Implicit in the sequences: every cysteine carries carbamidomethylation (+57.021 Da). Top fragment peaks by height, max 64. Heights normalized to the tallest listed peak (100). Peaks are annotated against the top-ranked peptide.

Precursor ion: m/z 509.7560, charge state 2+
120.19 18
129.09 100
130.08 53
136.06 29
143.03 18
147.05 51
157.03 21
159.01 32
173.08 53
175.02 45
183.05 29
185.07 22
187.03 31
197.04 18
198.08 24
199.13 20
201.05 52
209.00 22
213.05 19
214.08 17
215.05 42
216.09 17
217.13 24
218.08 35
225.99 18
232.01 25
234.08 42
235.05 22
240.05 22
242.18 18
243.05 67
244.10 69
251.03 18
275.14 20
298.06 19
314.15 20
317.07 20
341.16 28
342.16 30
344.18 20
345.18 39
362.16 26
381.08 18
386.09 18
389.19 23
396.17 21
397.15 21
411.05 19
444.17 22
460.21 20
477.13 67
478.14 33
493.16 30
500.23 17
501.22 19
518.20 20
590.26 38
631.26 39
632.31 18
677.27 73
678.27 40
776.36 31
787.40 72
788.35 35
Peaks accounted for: 147.05 = y1 +K; 275.14 = y2 +Q; 362.16 = y3 +S; 477.13 = y4 +N[+0.9840]; 590.26 = y5 +L; 788.35 = y7 +TP; 129.09 = y1-H2O; 213.05 = b2-H2O; 314.15 = b3-H2O; 411.05 = b4-H2O; 344.18 = y3-H2O or y6(2+)
Sequence: ETTPLN[+0.9840]SQK
Certainty: 95%
Not ruled out: none found
Elemental formula: C42H71N11O18 | Calculated mass: 1017.4979 Da | Precursor error: -0.4 ppm | From protein: Sodium-dependent serotonin transporter (SLC6A4, P31645) | Protein positions: 2-10

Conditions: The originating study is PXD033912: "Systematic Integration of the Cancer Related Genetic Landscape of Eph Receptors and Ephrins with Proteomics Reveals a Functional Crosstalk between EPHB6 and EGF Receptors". In terms of species, the sample is from Homo sapiens. Tetracycline-induced Flp-In T-REx HEK293 cells, biotin 24 h, RIPA lysis, streptavidin pulldown, acid elution, SCX spin-tip trypsin digestion, StageTip C18 cleanup; nanoLC C18 90 min gradient, Orbitrap Fusion DDA, HCD, ion trap MS2. Sample details: strain: HEK293 Flp-In T-REx; material: cells; extract: streptavidin pulldown (BioID). Spectrometer: Orbitrap Fusion. Fragment m/z values are accurate only to about 0.5.